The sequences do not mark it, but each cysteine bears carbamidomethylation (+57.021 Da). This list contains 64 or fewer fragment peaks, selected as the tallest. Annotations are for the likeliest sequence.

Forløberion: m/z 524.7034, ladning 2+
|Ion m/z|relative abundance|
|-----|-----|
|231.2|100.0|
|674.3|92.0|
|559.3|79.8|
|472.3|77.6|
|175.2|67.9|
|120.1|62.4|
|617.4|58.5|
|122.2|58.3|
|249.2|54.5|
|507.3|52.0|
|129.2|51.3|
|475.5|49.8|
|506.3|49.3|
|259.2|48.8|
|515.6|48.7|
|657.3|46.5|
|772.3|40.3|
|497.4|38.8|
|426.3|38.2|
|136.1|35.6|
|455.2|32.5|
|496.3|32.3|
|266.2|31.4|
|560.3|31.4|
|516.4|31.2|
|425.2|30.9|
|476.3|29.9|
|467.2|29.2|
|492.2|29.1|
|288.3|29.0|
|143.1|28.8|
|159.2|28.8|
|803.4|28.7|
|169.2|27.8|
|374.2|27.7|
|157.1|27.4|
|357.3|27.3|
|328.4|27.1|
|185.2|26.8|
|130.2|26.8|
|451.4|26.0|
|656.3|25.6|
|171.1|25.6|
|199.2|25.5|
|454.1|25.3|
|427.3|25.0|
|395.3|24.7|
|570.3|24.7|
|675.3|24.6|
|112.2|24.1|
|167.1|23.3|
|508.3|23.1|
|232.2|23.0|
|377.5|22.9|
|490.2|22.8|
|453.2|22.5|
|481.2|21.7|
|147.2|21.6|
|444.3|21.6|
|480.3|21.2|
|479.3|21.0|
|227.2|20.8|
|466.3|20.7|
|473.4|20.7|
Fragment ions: 175.2 is y1 +R | 288.3 is y2 +L | 455.2 is y3 +S[Phospho] | 570.3 is y4 +D | 657.3 is y5 +S | 772.3 is y6 +D | 479.3 is b4 | 157.1 is y1-H2O | 357.3 is y3-H3PO4 | 472.3 is y4-H3PO4 | 559.3 is y5-H3PO4 | 674.3 is y6-H3PO4 | 259.2 is b2-H2O | 374.2 is b3-H2O | 249.2 is a2 | 475.5 is parent-H3PO4 2+ | 515.6 is parent-H2O 2+ | 120.1 is F immonium | 473.4 is y4-H3PO4 M+1 | 560.3 is y5-H3PO4 M+1 | 675.3 is y6-H3PO4 M+1
Candidate sequences:
- EFDSDS[Phospho]LR	0.99
Mods: phosphorylation on S6
Molecular formula: C40H62N11O20P
Theoretical neutral mass: 1047.3910 Da
Error: +1.2 ppm
Explained intensity: 41%
Backbone bonds with an ion: 6 of 7
From protein: Ankyrin-3 (ANK3, Q12955)
Species: Homo sapiens
Order not fixed by the main ion series: E1-F2

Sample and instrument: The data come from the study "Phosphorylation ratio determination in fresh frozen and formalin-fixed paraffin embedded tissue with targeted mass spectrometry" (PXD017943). The biological material was derived from Homo sapiens. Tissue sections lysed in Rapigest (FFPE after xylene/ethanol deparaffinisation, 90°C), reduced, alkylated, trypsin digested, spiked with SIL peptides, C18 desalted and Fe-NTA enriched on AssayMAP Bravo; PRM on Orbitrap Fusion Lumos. Recorded for this sample: material: formalin-fixed paraffin-embedded brain tissue; clinical group: normal brain. Spectrometer: Orbitrap Fusion Lumos. Low-resolution MS/MS; allow 0.5 m/z on fragment masses.